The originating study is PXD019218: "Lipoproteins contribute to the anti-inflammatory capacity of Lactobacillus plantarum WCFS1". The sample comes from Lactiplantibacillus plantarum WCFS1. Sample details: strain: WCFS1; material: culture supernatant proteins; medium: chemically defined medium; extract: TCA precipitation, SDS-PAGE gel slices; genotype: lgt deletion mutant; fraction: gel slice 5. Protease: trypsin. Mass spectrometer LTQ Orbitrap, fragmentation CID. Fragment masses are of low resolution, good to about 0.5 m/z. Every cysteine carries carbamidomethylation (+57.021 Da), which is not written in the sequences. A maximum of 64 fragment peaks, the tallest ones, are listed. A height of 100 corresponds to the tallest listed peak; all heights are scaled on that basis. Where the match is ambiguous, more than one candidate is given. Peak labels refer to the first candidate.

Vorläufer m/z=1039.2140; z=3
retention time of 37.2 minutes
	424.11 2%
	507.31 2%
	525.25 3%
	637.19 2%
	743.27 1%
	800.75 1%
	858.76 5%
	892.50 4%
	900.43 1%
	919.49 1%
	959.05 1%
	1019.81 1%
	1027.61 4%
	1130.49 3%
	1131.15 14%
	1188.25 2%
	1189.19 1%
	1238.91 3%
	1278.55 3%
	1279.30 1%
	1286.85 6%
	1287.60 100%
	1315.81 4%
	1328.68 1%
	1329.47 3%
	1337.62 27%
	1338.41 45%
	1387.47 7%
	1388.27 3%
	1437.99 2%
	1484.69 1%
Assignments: b6-H2O+ (525.25) | y24+++ (858.76) | y21++ (1130.49) | y22++ (1188.25) | y23++ (1238.91) | y24++ (1287.60) | y25++ (1337.62) | y26++ (1387.47)
Candidates, best first:
  LGATVTPTDGFQQSIDLVNQGRVAGTINSR (fairly confident)
Modifications: none
Formula: C132H219N41O46
Monoisotopic mass: 3114.6058 Da
Precursor mass error: +4.6 ppm
Explained intensity: 59%
Bond coverage: 6 of 29
Precursor neutral mass: 3114.620 Da